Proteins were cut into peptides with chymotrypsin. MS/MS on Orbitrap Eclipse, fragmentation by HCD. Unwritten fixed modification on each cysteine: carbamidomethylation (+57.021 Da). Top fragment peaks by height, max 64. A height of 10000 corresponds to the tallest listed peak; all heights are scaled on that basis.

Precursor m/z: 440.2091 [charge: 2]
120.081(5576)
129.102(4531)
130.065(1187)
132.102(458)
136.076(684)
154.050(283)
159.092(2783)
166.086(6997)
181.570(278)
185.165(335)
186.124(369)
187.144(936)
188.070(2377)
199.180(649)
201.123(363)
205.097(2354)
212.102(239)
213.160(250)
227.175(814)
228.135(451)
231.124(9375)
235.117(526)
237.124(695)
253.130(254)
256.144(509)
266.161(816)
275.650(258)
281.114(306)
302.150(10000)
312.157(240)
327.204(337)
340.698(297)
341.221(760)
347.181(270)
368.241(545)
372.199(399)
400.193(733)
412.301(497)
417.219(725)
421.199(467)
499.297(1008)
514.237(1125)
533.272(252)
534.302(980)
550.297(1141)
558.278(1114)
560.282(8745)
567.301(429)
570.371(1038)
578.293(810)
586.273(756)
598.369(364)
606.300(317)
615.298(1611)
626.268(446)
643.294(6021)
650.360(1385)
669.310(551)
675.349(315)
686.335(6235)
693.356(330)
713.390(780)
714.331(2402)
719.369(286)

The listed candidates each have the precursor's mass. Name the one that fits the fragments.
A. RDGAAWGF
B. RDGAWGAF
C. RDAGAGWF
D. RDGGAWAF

RDGAWGAF (B).

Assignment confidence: 99%
Fragment assignments: y1 at 166.086; a7 at 686.335; b6 at 643.294; imm F at 120.081; imm W at 159.092; b7 at 714.331; a6 at 615.298; a5 at 558.278; b5 at 586.273; b4 at 400.193; y2 at 237.124; b6-NH3 at 626.268; a4 at 372.199